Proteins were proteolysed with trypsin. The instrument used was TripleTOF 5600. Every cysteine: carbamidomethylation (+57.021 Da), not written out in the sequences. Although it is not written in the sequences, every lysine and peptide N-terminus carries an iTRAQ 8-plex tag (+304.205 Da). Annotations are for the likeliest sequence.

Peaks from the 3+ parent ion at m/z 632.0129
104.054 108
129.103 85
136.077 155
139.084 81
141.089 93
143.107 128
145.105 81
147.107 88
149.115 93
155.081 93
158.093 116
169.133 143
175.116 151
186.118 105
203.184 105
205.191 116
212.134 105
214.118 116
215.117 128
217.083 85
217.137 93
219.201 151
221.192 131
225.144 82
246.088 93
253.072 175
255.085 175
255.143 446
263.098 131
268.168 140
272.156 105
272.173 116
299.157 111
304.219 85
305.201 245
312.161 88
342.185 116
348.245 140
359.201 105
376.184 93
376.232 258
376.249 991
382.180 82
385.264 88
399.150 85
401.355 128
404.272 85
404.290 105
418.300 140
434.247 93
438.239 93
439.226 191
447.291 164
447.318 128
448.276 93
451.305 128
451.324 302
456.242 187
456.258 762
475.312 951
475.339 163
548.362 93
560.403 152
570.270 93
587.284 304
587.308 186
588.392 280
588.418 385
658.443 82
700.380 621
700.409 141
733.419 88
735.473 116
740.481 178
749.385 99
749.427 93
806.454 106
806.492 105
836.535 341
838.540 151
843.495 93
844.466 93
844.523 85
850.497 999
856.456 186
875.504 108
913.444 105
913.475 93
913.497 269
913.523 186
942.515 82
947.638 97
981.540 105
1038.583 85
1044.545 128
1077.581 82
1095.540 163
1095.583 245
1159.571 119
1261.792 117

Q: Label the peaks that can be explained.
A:
m/z 175.12: y1
m/z 272.17: y2
m/z 359.20: y3
m/z 456.26: y4
m/z 587.31: y5
m/z 700.38: y6
m/z 856.46: y8
m/z 913.50: y9
m/z 1044.55: y10
m/z 1159.57: y11
m/z 376.25: b1
m/z 475.31: b2
m/z 588.39: b3
m/z 735.47: b4
m/z 850.50: b5
m/z 981.54: b6
m/z 1095.58: b8
m/z 158.09: y1-NH3
m/z 255.14: y2-NH3
m/z 438.24: y4-H2O
m/z 439.23: y4-NH3
m/z 570.27: y5-NH3
m/z 342.19: y6-NH3++
m/z 1077.58: b8-H2O
m/z 447.32: a2
m/z 560.40: a3
m/z 214.12: internal-GGV
m/z 376.18: internal-IFD
m/z 104.05: M immonium

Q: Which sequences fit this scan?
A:
- AVIFDMGGVLMPSPR	0.99

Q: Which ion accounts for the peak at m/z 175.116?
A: m/z 175.116 corresponds to y1, i.e. the last residue (R), charge 1+.

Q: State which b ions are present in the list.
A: b1, b2, b3, b4, b5, b6 and b8.

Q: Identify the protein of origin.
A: Aminoglycoside phosphotransferase domain-containing protein (ACAD10, A0ABI8ACX2), residues 44 to 58.

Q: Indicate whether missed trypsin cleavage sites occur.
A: None.